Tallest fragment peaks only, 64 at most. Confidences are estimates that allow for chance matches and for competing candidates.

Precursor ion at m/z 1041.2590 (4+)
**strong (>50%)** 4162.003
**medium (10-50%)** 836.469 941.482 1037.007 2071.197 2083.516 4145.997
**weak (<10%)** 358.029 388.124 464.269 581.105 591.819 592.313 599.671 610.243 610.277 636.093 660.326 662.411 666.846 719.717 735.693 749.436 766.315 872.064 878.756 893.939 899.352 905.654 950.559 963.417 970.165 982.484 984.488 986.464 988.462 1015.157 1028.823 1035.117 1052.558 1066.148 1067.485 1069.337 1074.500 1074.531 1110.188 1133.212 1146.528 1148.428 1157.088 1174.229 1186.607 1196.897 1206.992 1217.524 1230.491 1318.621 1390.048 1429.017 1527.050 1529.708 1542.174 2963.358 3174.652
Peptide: VQWKVDNALQSGN(deam)SQESVTEQDSKDSTYSLSSTLTLSK
Chance of being right: 0.20
Other candidates: VQWKVDNALQSGNSQESVTEQDSKDSTYSLSSTLTLSK at M+1 (0.15); VQWKVDNALQSGNSQ(deam)ESVTEQDSKDSTYSLSSTLTLSK (0.10); VQWKVDNALQ(deam)SGNSQESVTEQDSKDSTYSLSSTLTLSK (0.10)
Precursor neutral mass: 4161.007 Da
Peak annotations under the best match: y6 662.411, y7 749.436, y8 836.469, y24+++ 878.756, y30+++ 1074.500, b8 941.482, b10++ 591.819, b18++ 986.464, b19++ 1037.007, b27 2963.358, b27+++ 988.462, prec 4162.003

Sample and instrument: Enzymatic digestion was performed using trypsin. Recorded on Q Exactive.